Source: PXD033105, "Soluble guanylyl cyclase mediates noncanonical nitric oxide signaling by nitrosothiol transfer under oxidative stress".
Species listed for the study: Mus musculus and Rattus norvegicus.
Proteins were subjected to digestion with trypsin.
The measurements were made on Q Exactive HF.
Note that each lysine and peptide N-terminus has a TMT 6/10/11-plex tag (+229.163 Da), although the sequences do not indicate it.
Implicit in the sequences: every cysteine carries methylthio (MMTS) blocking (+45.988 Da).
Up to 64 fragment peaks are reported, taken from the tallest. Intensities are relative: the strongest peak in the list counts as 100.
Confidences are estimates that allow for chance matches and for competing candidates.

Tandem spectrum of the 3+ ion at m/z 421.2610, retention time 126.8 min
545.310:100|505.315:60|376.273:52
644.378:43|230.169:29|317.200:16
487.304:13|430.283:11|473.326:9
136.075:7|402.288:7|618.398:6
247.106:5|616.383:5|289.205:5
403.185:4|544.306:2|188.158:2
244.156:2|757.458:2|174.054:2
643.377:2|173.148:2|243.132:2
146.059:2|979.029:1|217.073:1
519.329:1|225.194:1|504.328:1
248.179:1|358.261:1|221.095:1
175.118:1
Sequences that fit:
1) SIDVIEK | near certain
Share of listed intensity explained: 88%
Cleavages seen: 6 of 6
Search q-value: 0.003
Measured neutral mass: 1260.761 Da
Peak assignments: 376.273 = y1 +K, 505.315 = y2 +E, 618.398 = y3 +I, 317.200 = b1 +S, 430.283 = b2 +I, 545.310 = b3 +D, 644.378 = b4 +V, 757.458 = b5 +I, 358.261 = y1-H2O, 487.304 = y2-H2O, 244.156 = y2-H2O^2, 289.205 = a1, 402.288 = a2, 616.383 = a4, 243.132 = int. IE, 230.169 = tag ion